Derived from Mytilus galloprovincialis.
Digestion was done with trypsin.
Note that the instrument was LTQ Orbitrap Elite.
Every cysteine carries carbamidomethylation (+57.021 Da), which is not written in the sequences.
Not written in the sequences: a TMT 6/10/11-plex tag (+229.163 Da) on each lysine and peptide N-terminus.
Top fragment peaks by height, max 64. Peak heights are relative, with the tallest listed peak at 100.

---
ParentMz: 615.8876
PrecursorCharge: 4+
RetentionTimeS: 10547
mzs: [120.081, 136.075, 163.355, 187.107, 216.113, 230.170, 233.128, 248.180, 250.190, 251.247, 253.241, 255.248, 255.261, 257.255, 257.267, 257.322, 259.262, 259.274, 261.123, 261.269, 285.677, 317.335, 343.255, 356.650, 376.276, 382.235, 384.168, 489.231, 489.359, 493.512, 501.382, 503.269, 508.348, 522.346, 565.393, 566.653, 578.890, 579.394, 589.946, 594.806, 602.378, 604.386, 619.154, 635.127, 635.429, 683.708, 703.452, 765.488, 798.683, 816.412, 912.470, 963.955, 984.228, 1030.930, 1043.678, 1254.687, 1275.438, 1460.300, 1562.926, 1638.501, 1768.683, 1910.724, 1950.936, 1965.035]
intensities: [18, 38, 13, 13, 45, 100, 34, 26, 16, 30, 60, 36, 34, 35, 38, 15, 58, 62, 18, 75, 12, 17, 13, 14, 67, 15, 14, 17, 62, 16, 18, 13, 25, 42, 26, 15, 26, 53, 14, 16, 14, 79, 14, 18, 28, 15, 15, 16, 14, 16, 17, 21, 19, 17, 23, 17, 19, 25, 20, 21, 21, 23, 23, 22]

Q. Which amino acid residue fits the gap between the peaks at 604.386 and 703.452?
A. A gap of 99.066 fits valine (V), residue mass 99.068.

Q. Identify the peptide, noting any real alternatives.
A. IKETLILPYLDVDLK (99%)

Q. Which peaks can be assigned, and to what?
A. [(230.170, "intact tag"), (604.386, "y3"), (376.276, "y1"), (489.359, "y2"), (522.346, "b5^2+"), (136.075, "immonium Y"), (635.429, "b7^2+"), (578.890, "b6^2+"), (1043.678, "b5"), (489.231, "PYLD internal"), (765.488, "b9^2+"), (703.452, "y4"), (343.255, "b1")]

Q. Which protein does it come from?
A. Isocitrate dehydrogenase [NADP] (I1VYX6), residues 64 to 78 (other genes whose proteins hold it: 3).